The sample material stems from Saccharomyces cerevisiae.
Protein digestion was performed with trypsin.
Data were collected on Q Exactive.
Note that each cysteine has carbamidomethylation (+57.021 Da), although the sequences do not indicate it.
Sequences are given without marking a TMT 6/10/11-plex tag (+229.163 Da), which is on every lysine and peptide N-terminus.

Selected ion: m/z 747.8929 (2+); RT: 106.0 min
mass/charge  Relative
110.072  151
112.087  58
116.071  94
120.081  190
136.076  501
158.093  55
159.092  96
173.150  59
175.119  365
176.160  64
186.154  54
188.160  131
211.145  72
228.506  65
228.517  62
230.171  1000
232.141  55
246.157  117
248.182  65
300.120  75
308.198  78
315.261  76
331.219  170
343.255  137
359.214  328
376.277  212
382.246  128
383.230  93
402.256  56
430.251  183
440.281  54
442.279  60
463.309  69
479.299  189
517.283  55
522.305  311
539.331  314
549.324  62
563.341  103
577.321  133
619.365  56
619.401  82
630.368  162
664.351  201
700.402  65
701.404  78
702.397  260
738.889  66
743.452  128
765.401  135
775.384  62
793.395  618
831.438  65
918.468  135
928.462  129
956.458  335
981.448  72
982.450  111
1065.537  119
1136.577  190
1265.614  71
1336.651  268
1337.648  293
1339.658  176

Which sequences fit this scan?
#1 EAFSEYPPLGR - firm

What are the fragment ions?
112.087 = Imm-R-NH3; 120.081 = Imm-F; 136.076 = Imm-Y; 158.093 = y1-NH3; 175.119 = y1; 211.145 = PL internal; 230.171 = whole tag; 232.141 = y2; 308.198 = PPL internal; 331.219 = a1; 359.214 = b1; 402.256 = a2; 430.251 = b2; 442.279 = y4; 522.305 = y5-NH3; 539.331 = y5; 549.324 = a3; 577.321 = b3; 664.351 = b4; 702.397 = y6; 738.889 = precursor-H2O 2+; 765.401 = a5; 775.384 = b5-H2O; 793.395 = b5; 831.438 = y7; 918.468 = y8; 928.462 = a6; 956.458 = b6; 1065.537 = y9; 1136.577 = y10